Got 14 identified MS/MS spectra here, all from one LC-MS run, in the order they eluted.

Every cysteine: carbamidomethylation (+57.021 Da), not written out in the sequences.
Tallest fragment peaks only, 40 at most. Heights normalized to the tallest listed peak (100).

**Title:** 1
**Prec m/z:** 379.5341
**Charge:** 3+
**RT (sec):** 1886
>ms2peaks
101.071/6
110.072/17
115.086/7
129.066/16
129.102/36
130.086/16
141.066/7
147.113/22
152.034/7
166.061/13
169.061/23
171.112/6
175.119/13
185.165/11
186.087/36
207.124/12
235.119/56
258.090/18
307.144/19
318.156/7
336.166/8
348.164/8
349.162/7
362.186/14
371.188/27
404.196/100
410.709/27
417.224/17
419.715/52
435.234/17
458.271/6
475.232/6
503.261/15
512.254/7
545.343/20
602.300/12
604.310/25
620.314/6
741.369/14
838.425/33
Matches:
  IGQPHTVPCK	0.99
Observed mass: 1135.580 Da
Assignments: y3 (404.196) | int PH (235.119) | y7++ (419.715) | y1-H2O (129.102) | int GQ (186.087) | y7 (838.425) | y7-H2O++ (410.709) | y6++ (371.188) | y5 (604.310) | y1 (147.113) | y2 (307.144) | int PC (258.090) | int PHTV (435.234) | imm(H) (110.072) | y1-NH3 (130.086) | y4 (503.261) | y6 (741.369) | y6-H2O++ (362.186) | int PH-CO (207.124) | int PHT (336.166) | int PHT-H2O (318.156) | y9++ (512.254) | imm(Q) (101.071) | y8-NH3++ (475.232) | b2 (171.112)

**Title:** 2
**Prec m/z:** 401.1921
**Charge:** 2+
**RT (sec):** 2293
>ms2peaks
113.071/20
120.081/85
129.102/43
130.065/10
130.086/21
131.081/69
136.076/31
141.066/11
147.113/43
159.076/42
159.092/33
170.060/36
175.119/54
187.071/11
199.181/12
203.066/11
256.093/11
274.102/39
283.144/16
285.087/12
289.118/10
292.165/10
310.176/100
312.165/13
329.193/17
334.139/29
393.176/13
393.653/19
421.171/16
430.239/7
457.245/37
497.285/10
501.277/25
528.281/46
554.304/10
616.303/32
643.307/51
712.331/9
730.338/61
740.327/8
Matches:
  ASDAFYK	0.99
Observed mass: 800.370 Da
Assignments: y2 (310.176) | imm(F) (120.081) | a2 (131.081) | y6 (730.338) | y5 (643.307) | y4 (528.281) | y1-H2O (129.102) | y1 (147.113) | b2 (159.076) | b3 (274.102) | y3 (457.245) | imm(Y) (136.076) | int DAF (334.139) | y1-NH3 (130.086) | int SDAF (421.171) | int SD (203.066) | b3-H2O (256.093) | b2-H2O (141.066) | int DA (187.071) | y2-H2O (292.165) | y6-H2O (712.331)

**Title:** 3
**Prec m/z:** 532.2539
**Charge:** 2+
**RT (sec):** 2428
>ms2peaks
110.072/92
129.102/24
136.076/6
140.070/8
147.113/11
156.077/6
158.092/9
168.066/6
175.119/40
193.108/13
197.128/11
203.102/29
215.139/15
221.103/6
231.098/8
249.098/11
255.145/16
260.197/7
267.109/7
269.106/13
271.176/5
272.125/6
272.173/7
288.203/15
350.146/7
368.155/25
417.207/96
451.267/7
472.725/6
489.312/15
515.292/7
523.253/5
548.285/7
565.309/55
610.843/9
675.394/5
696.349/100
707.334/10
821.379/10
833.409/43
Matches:
  TEHMNYLR	0.99
Observed mass: 1062.493 Da
Assignments: y5 (696.349) | y6++ (417.207) | imm(H) (110.072) | y4 (565.309) | y6 (833.409) | y1 (175.119) | a2 (203.102) | b3 (368.155) | y2 (288.203) | int HM (269.106) | int EH-H2O (249.098) | y1-NH3 (158.092) | b2 (231.098) | y4-NH3 (548.285) | b3-H2O (350.146) | y3 (451.267) | int EH (267.109) | imm(Y) (136.076) | y7-H2O++ (472.725) | y2-NH3 (271.176)

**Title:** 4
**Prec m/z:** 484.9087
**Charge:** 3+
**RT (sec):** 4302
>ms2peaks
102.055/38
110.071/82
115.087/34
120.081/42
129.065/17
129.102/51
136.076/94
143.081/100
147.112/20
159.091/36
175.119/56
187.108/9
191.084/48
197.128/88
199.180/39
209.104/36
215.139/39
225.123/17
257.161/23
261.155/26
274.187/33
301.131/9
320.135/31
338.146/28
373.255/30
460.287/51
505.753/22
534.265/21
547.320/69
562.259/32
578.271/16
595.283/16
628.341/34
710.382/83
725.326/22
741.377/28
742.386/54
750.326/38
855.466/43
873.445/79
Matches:
  ELEAHYYSSVVR	0.99
Observed mass: 1451.704 Da
Assignments: imm(Y) (136.076) | y6 (710.382) | imm(H) (110.071) | y7 (873.445) | y5 (547.320) | y1 (175.119) | y4 (460.287) | a2 (215.139) | a1 (102.055) | int AH (209.104) | y2 (274.187) | b5-H2O (562.259) | int EAH-H2O (320.135) | y3 (373.255) | int EAH (338.146) | y2-NH3 (257.161) | y8++ (505.753) | b6-H2O (725.326) | b2-H2O (225.123) | int SV (187.108) | int HY (301.131)

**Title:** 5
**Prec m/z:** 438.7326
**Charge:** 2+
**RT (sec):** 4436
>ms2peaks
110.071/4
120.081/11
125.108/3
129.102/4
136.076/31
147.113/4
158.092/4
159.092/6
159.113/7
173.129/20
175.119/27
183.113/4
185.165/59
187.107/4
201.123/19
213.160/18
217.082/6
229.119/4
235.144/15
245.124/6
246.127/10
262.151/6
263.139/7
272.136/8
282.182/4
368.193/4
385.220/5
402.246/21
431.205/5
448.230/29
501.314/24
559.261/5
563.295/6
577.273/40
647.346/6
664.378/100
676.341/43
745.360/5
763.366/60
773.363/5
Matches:
  LSVEWSR	0.99
Observed mass: 875.451 Da
Assignments: y6 (763.366) | y5 (676.341) | y4 (577.273) | y3 (448.230) | y1 (175.119) | a2 (173.129) | b2 (201.123) | int SV-CO (159.113) | imm(W) (159.092) | y2-NH3 (245.124) | y2 (262.151) | y4-H2O (559.261) | y6-H2O (745.360) | y3-NH3 (431.205) | int SV (187.107) | y1-NH3 (158.092) | b3-H2O (282.182) | b2-H2O (183.113) | int VE (229.119)

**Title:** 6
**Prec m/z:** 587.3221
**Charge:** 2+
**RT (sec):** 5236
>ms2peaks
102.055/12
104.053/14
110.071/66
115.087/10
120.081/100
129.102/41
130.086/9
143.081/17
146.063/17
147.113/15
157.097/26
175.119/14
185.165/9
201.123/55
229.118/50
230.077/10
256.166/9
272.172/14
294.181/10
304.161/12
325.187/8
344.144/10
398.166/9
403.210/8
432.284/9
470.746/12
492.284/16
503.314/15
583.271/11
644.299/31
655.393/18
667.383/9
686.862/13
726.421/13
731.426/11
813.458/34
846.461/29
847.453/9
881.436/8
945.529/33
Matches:
  VEVDEVASVVK	0.99
Observed mass: 1172.630 Da
Assignments: a2 (201.123) | b2 (229.118) | y1-H2O (129.102) | y9 (945.529) | y8 (846.461) | y5 (503.314) | y1 (147.113) | imm(E) (102.055) | y7 (731.426) | int EVD (344.144) | y1-NH3 (130.086) | y4 (432.284)

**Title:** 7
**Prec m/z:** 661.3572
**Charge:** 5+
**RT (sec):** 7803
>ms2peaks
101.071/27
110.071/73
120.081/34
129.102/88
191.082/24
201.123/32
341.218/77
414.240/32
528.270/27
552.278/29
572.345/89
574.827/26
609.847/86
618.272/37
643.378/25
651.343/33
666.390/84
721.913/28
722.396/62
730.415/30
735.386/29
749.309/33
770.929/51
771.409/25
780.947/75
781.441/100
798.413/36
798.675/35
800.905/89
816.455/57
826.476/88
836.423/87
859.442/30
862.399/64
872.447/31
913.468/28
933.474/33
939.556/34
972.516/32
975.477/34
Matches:
  ISVDHVAHLKPSDGGSAATQLAAHLTGIHSAIK	0.90
Observed mass: 3301.750 Da
Assignments: b16++ (800.905) | y8 (826.476) | y1-H2O (129.102) | b17++ (836.423) | y12++ (609.847) | y13++ (666.390) | y15++ (780.947) | imm(H) (110.071) | y16++ (816.455) | y9 (939.556) | b6 (651.343) | b2 (201.123) | b9 (972.516) | y14++ (730.415) | b8 (859.442) | b5 (552.278) | y14-NH3++ (721.913) | b19-H2O++ (913.468) | imm(Q) (101.071)

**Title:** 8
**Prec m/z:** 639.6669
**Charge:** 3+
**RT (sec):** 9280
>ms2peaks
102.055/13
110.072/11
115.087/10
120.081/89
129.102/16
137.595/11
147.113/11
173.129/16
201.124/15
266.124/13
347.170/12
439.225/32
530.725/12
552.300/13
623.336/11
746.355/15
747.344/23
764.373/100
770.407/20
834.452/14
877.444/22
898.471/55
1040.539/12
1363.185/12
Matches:
  QHLGEAGALAAGAFALYEK	0.99
Observed mass: 1915.979 Da
Assignments: b8 (764.373) | imm(F) (120.081) | y8 (898.471) | y3 (439.225) | b8-NH3 (747.344) | b9 (877.444) | y6 (770.407) | y1-H2O (129.102) | b8-H2O (746.355) | imm(E) (102.055) | y4 (552.300) | b2 (266.124) | y10 (1040.539) | b7++ (347.170) | y5 (623.336) | y1 (147.113) | imm(H) (110.072)

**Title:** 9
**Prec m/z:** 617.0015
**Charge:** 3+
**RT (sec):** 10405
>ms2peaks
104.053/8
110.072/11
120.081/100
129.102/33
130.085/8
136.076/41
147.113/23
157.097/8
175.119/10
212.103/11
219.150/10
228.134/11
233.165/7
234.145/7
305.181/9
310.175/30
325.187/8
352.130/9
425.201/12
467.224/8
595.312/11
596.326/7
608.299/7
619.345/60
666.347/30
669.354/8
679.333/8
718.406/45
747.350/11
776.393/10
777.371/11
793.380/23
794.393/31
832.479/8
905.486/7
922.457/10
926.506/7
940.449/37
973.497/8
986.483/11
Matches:
  MGYIAPNLSAIVGSAVASK	0.90
Observed mass: 1847.983 Da
Assignments: y7 (619.345) | y8 (718.406) | imm(Y) (136.076) | y1-H2O (129.102) | y7++ (310.175) | y1 (147.113) | b7 (747.350) | y3 (305.181) | b3 (352.130) | imm(M) (104.053) | y1-NH3 (130.085) | int PNL (325.187) | y2 (234.145)

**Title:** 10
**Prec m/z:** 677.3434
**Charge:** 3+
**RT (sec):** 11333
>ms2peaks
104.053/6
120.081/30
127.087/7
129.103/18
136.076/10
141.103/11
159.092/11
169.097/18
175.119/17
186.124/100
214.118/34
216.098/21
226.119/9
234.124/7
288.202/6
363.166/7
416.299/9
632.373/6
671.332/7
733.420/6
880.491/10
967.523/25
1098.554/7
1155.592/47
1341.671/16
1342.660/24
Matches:
  NVLTNFWGMSFTTDKLR	0.99
Observed mass: 2029.008 Da
Assignments: a2 (186.124) | y10 (1155.592) | b2 (214.118) | imm(F) (120.081) | y8 (967.523) | int TN (216.098) | y1 (175.119) | y11 (1341.671) | imm(W) (159.092) | y7 (880.491) | y3 (416.299) | int TNF (363.166) | y11++ (671.332) | y9 (1098.554) | y6 (733.420) | y5 (632.373) | imm(M) (104.053) | y2 (288.202)

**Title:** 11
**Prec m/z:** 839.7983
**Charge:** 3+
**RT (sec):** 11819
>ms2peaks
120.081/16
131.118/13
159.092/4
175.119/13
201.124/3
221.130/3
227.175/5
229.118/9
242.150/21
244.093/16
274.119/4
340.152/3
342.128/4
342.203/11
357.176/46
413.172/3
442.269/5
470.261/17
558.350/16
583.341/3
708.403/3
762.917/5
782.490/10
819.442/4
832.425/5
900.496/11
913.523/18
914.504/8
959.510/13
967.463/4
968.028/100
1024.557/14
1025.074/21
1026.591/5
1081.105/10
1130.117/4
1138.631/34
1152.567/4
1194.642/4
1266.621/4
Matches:
  LQDLLPSIINQLGPDNLDNLRR	0.90
Observed mass: 2516.373 Da
Assignments: y17++ (968.028) | b3 (357.176) | y20++ (1138.631) | b2 (242.150) | b4 (470.261) | int QD (244.093) | y4 (558.350) | y18++ (1024.557) | y17-NH3++ (959.510) | y1 (175.119) | int DLL (342.203) | y7 (900.496) | y19++ (1081.105) | int DL (229.118) | int LL (227.175) | a4 (442.269) | y20-NH3++ (1130.117) | y14++ (819.442) | y10-NH3 (1152.567) | b3-NH3 (340.152) | b5 (583.341) | int SI (201.124)

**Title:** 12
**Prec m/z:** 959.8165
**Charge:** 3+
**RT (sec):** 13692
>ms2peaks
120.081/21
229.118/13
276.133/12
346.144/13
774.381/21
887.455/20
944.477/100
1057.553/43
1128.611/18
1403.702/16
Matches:
  VMDLVSNTGDESLLFQALGLNDELQR	0.90
Observed mass: 2876.428 Da
Assignments: y8 (944.477) | y9 (1057.553) | imm(F) (120.081) | y6 (774.381) | y7 (887.455) | y10 (1128.611) | y12 (1403.702) | b3 (346.144) | int DL (229.118) | int FQ (276.133)

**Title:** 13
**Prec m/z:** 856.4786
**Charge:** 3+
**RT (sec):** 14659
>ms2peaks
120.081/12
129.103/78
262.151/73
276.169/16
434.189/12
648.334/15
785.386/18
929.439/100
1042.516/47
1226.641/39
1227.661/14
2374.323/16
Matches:
  FKLQGLDIVDLVALLGSHTIGDSR	0.90
Observed mass: 2566.414 Da
Assignments: y9 (929.439) | y2 (262.151) | y10 (1042.516) | y12 (1226.641) | y7 (785.386) | b2 (276.169) | y6 (648.334) | imm(F) (120.081)

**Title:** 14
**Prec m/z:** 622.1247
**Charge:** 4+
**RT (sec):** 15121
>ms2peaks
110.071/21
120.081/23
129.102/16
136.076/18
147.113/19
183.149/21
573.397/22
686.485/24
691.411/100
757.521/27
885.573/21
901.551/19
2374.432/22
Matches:
  HVLLLDPILGTGNSAVQAISLLLK	0.90
Observed mass: 2484.470 Da
Assignments: b6 (691.411) | y7 (757.521) | y6 (686.485) | y5 (573.397) | imm(H) (110.071) | y8 (885.573) | y1 (147.113) | b8 (901.551) | y1-H2O (129.102)

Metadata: The sample was digested using trypsin. Measurements were performed with Q Exactive as the instrument.